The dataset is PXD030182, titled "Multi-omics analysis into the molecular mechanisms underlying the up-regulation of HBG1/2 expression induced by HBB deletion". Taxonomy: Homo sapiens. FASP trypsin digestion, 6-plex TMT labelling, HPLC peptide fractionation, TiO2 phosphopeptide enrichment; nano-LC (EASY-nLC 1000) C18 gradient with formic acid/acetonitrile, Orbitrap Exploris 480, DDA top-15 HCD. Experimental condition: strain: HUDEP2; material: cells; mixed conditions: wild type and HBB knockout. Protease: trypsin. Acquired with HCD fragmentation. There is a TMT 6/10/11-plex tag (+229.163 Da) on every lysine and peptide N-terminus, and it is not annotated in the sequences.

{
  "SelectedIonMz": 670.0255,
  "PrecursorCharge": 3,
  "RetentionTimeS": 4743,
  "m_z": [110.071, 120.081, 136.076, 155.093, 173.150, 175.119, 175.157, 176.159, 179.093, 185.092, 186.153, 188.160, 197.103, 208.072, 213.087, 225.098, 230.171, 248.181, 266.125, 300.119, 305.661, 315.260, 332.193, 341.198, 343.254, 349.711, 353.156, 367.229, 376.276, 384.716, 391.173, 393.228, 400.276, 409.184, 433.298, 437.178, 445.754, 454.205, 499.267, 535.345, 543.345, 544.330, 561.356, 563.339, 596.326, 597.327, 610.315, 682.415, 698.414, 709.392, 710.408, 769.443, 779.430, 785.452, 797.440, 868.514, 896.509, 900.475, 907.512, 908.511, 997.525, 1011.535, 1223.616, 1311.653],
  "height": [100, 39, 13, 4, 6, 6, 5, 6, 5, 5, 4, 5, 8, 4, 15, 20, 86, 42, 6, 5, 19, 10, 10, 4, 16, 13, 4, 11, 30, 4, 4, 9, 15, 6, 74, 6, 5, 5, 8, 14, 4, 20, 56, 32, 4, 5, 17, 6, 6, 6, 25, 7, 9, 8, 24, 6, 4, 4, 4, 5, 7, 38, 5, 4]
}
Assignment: LGYFSVDPDSHQGK - secure
Modifications: only the fixed ones | Molecular formula: C85[13C]8H140N20[15N]2O27 | Mass error: +3.9 ppm | Share of listed intensity explained: 80% | Bond coverage: 13 of 13 | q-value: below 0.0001 | From protein: Glutamine--tRNA ligase (QARS1, P47897) | Taxon: Homo sapiens | Precursor neutral mass: 2007.055 Da
Assigned peaks:
  110.071 H immonium
  230.171 intact tag
  433.298 y2
  561.356 y3
  120.081 F immonium
  1011.535 b7
  563.339 b3
  376.276 y1
  710.408 b4
  797.440 b5
  544.330 y3-17
  225.098 int SH
  343.254 b1
  400.276 b2
  213.087 int DP
  535.345 a3
  136.076 Y immonium
  349.711 y4^2
  315.260 a1
  779.430 b5-18
  393.228 y5^2
  499.267 y7^2
  785.452 y5
  197.103 int SH-28
  769.443 a5
  997.525 y7
  682.415 a4
  437.178 int PDSH
  868.514 a6
  698.414 y4
  266.125 int HQ
  185.092 int DP-28
  300.119 int PDS
  1223.616 b9
  341.198 y4-17^2
  353.156 int SHQ
  896.509 b6
  543.345 y3-18
  384.716 y5-17^2
  900.475 y6